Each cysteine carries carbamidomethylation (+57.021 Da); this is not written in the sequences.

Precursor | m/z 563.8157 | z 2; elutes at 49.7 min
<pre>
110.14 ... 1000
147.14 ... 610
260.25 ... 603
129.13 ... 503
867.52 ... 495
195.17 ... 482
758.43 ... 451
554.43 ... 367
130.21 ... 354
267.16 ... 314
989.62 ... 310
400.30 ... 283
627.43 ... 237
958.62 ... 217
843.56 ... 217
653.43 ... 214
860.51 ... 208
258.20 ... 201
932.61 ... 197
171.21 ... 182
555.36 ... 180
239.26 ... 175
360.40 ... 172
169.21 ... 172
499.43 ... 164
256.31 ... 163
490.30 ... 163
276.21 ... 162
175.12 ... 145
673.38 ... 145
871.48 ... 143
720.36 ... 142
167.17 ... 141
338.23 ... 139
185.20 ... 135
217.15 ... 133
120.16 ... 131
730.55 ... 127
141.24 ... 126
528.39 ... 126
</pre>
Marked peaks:
129.13	y1-H2O
147.14	y1
167.17	a2
195.17	b2
260.25	y2
554.43	b5
555.36	b5 13C
653.43	b6
867.52	b8
932.61	y8
989.62	y9
Peptide: HGPYVVVDIK (99%)
PTMs: none
Calculated mass: 1125.6182 Da
Bonds covered: 6 of 9

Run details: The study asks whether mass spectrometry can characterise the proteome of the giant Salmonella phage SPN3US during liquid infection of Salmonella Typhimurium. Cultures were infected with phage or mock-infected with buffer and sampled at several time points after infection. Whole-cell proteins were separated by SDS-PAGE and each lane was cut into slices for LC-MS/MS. Experimental condition: organism: Salmonella enterica serovar Typhimurium; material: cells; medium: M9CA medium with glucose. Peptides were generated by digestion with trypsin. Tandem mass spectra were obtained on Orbitrap Fusion Lumos. Fragment tolerance: 0.5 m/z.